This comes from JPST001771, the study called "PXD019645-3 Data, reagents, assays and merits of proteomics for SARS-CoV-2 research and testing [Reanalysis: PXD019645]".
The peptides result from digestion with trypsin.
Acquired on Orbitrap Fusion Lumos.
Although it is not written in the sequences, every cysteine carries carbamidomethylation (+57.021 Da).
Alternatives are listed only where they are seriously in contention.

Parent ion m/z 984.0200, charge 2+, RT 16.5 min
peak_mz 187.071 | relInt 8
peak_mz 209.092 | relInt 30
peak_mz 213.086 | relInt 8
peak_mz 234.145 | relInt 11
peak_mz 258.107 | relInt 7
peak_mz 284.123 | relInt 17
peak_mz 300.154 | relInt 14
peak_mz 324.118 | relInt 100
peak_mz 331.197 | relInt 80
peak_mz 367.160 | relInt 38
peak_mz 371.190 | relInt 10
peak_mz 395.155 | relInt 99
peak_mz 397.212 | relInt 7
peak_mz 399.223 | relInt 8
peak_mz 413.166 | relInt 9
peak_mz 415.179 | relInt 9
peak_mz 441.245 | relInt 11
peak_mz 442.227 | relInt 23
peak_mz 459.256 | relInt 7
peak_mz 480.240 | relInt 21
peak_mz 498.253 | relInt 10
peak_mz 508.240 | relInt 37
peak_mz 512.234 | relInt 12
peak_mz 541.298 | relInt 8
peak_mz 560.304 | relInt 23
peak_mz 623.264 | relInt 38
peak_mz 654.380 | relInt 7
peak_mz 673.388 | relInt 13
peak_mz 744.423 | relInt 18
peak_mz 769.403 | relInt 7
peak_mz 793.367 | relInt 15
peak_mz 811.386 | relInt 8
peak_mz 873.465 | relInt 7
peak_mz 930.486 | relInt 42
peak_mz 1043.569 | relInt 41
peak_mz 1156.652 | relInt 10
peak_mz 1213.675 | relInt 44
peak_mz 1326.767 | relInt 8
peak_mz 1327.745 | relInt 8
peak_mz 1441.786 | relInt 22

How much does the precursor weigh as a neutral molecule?
1966.025 Da, where the mass equals 2 times (m/z − 1.00728).

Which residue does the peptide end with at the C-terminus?
Lysine (K).

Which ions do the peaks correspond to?
234.15 y2 +SK, 331.20 y3 +P, 459.26 y4 +Q, 560.30 y5 +T, 673.39 y6 +L, 744.42 y7 +A, 873.47 y8 +E, 930.49 y9 +G, 1043.57 y10 +L, 1156.65 y11 +I, 1213.68 y12 +G, 1326.77 y13 +L, 1441.79 y14 +D, 413.17 b4, 811.39 b8, 441.25 y4-H2O, 442.23 y4-NH3, 209.09 b2-H2O, 324.12 b3-H2O, 395.16 b4-H2O, 508.24 b5-H2O, 623.26 b6-H2O, 793.37 b8-H2O, 187.07 DA internal, 213.09 PD internal, 258.11 GEA internal, 284.12 PDA internal, 300.15 DAL internal, 371.19 LGEA internal, 399.22 LDLG internal, 415.18 DALD internal, 512.23 PDALD internal

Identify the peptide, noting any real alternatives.
EPDALDLGILGEALTQPSK - 99%

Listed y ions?
y2, y3, y4, y5, y6, y7, y8, y9, y10, y11, y12, y13 and y14.

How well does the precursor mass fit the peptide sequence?
The calculated m/z is 984.0202, so the error is -0.2 ppm.